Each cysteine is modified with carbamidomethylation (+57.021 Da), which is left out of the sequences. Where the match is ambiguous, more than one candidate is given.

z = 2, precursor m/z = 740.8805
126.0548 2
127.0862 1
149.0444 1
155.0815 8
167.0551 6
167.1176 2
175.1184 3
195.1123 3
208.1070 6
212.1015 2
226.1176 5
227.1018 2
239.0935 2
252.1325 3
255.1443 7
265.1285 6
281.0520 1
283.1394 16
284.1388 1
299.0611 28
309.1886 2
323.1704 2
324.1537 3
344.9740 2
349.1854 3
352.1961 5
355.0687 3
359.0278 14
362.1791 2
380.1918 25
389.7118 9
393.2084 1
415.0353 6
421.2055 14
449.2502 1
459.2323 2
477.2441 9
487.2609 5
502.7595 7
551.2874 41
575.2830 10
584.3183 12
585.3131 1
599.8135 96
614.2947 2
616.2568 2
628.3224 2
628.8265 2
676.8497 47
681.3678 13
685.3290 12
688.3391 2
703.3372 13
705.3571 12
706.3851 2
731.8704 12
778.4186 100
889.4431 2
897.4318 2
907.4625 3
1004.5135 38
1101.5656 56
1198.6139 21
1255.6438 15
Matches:
1. AGPGPPPEPPPPSQR [0.99]
Modified residues: none
Formula: C66H101N19O20
Calculated mass: 1479.7470 Da
Share of listed intensity explained: 89%
Backbone bonds with an ion: 12 of 14
Protein: Zinc finger protein 219 (ZNF219, Q9P2Y4)
Species: Homo sapiens
Order taken from the database: P12-Q14
Matched peaks:
* 127.0862 = internal-GP-CO
* 155.0815 = internal-GP
* 167.1176 = internal-PP-CO
* 175.1184 = y1
* 195.1123 = internal-PP
* 208.1070 = b3-H2O
* 212.1015 = internal-GPG
* 226.1176 = b3
* 227.1018 = internal-PE
* 252.1325 = internal-PGP
* 255.1443 = a4
* 265.1285 = b4-H2O
* 283.1394 = b4
* 324.1537 = internal-PPE
* 349.1854 = internal-PGPP
* 352.1961 = a5
* 362.1791 = b5-H2O
* 380.1918 = b5
* 389.7118 = y7^2+
* 421.2055 = internal-PPPE
* 449.2502 = a6
* 459.2323 = b6-H2O
* 477.2441 = b6
* 487.2609 = y4
* 502.7595 = y9^2+
* 551.2874 = y10^2+
* 575.2830 = internal-PGPPPE
* 584.3183 = y5
* 599.8135 = y11^2+
* 628.3224 = y12^2+
* 628.8265 = y12^2+ iso1
* 676.8497 = y13^2+
* 681.3678 = y6
* 685.3290 = b8-H2O
* 703.3372 = b8
* 705.3571 = y14^2+
* 731.8704 = p-H2O^2+
* 778.4186 = y7
* 889.4431 = y8-H2O
* 907.4625 = y8
* 1004.5135 = y9
* 1101.5656 = y10
* 1198.6139 = y11
* 1255.6438 = y12

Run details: The biological material was derived from Homo sapiens. Peptide fragmentation: HCD.